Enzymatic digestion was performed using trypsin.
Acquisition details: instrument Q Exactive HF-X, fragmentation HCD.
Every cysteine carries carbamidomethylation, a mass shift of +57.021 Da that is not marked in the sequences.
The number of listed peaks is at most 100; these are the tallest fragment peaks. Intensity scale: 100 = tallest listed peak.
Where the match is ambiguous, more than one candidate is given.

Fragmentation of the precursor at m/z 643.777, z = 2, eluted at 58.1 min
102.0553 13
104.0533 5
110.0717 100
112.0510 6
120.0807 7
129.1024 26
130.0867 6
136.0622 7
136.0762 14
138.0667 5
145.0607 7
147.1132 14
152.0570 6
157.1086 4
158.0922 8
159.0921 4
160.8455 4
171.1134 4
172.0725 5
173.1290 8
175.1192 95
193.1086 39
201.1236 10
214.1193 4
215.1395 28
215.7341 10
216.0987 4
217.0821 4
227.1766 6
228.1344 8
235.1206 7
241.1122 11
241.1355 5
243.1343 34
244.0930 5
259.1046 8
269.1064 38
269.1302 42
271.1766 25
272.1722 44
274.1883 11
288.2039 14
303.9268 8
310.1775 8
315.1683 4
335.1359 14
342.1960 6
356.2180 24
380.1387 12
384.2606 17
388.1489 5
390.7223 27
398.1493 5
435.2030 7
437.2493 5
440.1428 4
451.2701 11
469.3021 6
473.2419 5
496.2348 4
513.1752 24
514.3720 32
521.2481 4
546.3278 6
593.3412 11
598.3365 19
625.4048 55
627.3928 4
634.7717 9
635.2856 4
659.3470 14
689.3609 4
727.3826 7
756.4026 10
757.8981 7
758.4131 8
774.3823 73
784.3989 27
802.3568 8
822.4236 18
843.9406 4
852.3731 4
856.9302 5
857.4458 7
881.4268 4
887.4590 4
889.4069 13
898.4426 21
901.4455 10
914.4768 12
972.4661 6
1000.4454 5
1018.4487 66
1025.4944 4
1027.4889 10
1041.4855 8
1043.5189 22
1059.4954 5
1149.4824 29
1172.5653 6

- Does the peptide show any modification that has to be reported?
  No reportable modification.

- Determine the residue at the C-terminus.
  R, arginine.

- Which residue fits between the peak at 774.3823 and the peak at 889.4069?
  Difference 115.0246, in line with aspartate (D) (residue mass 115.0269).

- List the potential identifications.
  HMEDPLEMER - 0.99

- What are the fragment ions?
  110.0717 immonium H
175.1192 y1
774.3823 y6
1018.4487 y8
269.1064 b2
1149.4824 y9
513.1752 b4
889.4069 y7
102.0553 immonium E
380.1387 b3-H2O
241.1122 a2
634.7717 parent-H2O++
158.0922 y1-NH3
435.2030 y3
398.1493 b3
1000.4454 y8-H2O
104.0533 immonium M
157.1086 y1-H2O
Probably co-isolated: IEEGTYGVVYR/2 at m/z 643.33, with b2 243.1343, y3 437.2493, y5 593.3412, y6 756.4026, y7 857.4458, y8 914.4768, y9 1043.5189